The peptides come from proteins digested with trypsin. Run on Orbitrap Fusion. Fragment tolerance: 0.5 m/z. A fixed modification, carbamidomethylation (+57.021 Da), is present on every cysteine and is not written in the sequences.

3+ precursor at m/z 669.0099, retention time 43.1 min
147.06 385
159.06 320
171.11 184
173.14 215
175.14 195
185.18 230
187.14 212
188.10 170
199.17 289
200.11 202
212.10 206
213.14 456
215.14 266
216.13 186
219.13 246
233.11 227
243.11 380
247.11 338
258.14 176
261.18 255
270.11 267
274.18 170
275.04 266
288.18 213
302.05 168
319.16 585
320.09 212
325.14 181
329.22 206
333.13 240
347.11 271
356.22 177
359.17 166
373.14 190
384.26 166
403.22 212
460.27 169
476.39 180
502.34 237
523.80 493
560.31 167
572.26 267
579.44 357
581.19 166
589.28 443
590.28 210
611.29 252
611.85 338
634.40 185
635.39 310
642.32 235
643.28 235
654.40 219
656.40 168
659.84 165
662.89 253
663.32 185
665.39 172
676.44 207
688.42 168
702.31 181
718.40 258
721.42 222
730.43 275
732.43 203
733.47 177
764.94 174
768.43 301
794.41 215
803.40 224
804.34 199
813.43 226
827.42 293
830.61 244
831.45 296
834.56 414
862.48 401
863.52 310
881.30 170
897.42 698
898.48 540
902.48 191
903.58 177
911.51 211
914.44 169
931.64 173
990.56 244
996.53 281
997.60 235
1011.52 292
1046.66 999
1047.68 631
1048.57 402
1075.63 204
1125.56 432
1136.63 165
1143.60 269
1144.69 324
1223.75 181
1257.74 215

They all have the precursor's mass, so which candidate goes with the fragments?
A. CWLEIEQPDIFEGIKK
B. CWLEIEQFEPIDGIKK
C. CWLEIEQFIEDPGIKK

Option A.

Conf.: near certain
Annotated peaks: 147.06 = y1+, 721.42 = y6+, 834.56 = y7+, 1046.66 = y9+, 523.80 = y9++, 347.11 = b2+, 460.27 = b3+, 589.28 = b4+, 702.31 = b5+, 831.45 = b6+, 813.43 = b6-H2O+, 319.16 = a2+, 803.40 = a6+, 663.32 = parent-H2O+++, 159.06 = imm W, 590.28 = b4+ iso1, 1047.68 = y9+ iso1